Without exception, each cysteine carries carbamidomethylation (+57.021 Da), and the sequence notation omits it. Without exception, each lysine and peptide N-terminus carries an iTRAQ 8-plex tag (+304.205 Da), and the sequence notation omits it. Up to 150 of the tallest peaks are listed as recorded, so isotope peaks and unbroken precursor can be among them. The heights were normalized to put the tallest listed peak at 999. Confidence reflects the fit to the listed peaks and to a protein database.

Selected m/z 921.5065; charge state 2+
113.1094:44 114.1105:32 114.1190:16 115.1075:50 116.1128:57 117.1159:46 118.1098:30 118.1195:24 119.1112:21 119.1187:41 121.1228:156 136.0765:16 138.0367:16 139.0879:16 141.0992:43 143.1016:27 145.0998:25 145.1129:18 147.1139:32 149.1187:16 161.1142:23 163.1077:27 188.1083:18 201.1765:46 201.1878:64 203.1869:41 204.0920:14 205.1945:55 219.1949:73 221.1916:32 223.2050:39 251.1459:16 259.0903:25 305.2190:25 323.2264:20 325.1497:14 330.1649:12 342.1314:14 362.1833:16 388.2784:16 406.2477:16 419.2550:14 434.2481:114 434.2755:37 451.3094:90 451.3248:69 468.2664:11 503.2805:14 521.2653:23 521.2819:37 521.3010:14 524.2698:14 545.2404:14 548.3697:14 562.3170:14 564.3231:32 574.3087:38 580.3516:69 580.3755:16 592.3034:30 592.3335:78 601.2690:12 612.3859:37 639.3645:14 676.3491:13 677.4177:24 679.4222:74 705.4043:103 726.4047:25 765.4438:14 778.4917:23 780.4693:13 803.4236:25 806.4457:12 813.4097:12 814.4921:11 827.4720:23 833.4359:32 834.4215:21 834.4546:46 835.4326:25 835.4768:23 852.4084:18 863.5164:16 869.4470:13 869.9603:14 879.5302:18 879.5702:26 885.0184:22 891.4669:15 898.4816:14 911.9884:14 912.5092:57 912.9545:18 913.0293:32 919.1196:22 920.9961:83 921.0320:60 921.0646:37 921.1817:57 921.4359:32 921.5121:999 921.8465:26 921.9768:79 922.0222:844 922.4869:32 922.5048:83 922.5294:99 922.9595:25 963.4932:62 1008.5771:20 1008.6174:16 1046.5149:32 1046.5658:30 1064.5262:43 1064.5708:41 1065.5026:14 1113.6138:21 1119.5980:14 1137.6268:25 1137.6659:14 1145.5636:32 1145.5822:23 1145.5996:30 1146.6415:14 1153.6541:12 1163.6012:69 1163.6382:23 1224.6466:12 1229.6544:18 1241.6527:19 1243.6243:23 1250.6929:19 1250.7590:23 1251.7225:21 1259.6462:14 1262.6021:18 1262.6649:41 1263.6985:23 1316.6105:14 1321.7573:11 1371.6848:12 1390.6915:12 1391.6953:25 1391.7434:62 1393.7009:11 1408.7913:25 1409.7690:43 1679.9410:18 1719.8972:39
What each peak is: 451.32 -> y1+ +K | 580.35 -> y2+ +E | 679.42 -> y3+ +V | 778.49 -> y4+ +V | 879.53 -> y5+ +T | 1008.58 -> y6+ +E | 1137.63 -> y7+ +E | 1250.69 -> y8+ +L | 1321.76 -> y9+ +A | 1408.79 -> y10+ +S | 434.25 -> b1+ +E | 521.28 -> b2+ +S | 592.33 -> b3+ +A | 705.40 -> b4+ +L | 834.45 -> b5+ +E | 963.49 -> b6+ +E | 1064.53 -> b7+ +T | 1163.60 -> b8+ +V | 1262.66 -> b9+ +V | 1391.74 -> b10+ +E | 1119.60 -> y7-H2O+ | 503.28 -> b2-H2O+ | 574.31 -> b3-H2O+ | 1046.51 -> b7-H2O+ | 1145.60 -> b8-H2O+ | 564.32 -> a3+ | 806.45 -> a5+ | 912.51 -> precursor-H2O++ | 921.51 -> precursor++ | 330.16 -> internal ETV | 113.11 -> reporter | 114.11 -> reporter | 114.12 -> reporter | 115.11 -> reporter | 116.11 -> reporter | 117.12 -> reporter | 118.11 -> reporter | 118.12 -> reporter | 119.11 -> reporter | 119.12 -> reporter | 121.12 -> reporter
Best match: ESALEETVVEK
P(correct): 0.99
Mods: only the fixed ones; Calculated monoisotopic mass: 1841.0243 Da; Matched intensity: 43%; Backbone bonds with an ion: 10 of 10; Residues the ladder does not order: none

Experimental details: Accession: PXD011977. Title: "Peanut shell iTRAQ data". Sample species: Arachis hypogaea. The sample: run type: fraction series; material: shell; extract: high-pH reversed-phase peptide fraction; itraq channels: mixed treatment conditions. For digestion, trypsin was used. The mass spectrometer used for acquisition was TripleTOF 5600.